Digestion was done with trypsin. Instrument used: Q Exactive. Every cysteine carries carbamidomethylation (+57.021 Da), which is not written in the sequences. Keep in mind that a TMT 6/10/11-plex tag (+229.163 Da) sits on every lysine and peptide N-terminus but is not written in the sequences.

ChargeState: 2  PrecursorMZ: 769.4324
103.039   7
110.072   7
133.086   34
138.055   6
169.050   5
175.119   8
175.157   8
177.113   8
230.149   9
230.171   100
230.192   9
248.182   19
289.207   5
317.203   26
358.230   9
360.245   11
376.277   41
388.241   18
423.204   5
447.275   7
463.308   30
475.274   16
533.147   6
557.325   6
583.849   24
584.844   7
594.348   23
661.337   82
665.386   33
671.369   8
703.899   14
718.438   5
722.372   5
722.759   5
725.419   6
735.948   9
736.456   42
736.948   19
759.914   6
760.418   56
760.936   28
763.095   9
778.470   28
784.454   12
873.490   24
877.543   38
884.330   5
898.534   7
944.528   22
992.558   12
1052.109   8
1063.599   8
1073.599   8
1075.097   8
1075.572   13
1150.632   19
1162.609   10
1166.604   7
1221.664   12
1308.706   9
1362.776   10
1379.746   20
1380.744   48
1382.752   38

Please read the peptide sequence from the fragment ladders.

Precursor m/z 769.4324, charge 2+, neutral mass 1536.850 Da.

y ions in order from the C-terminus, measured from water plus a proton (19.018):
y1 376.277: +357.259 = K(+229.16)
y2 463.308: +87.031 = S
y3 594.348: +131.040 = M
y4 665.386: +71.038 = A
y5 778.470: +113.084 = L/I
y6 877.543: +99.073 = V
y7 992.558: +115.015 = D
y8 1063.599: +71.041 = A
y9 1150.632: +87.033 = S
y10 1221.664: +71.032 = A
How far from the last y ion to MH+? 316.19 = S with the terminal +229.16

b series, read from the N-terminus, starting from a proton (1.007):
b1 317.203: +316.196 = S with the terminal +229.16
b2 388.241: +71.038 = A
b3 475.274: +87.033 = S
b ion 661.337: +186.063 = a mass that would fit W, or A + D, or E + G
b ion 873.490: +212.153 = a mass that would fit L/I + V
b ion 944.528: +71.038 = A
b ion 1075.572: +131.044 = M
b ion 1162.609: +87.037 = S
From the end of the b ladder to the whole peptide (MH+, less water): 357.24 = K(+229.16)

Assigned peptide SASADVLAMSK, theoretical mass 1536.859 Da. Telling L from I takes more than these masses.

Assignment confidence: 0.99
Ions assigned:
tag ion	230.171
a1	289.207
b1	317.203
a2	360.245
y1	376.277
b2	388.241
a3	447.275
y2	463.308
b3	475.274
y3	594.348
b5	661.337
y4	665.386
parent-NH3++	760.936
y5	778.470
b7	873.490
y6	877.543
b8	944.528
y7	992.558
y8	1063.599
b9	1075.572
y9	1150.632
b10	1162.609
y10	1221.664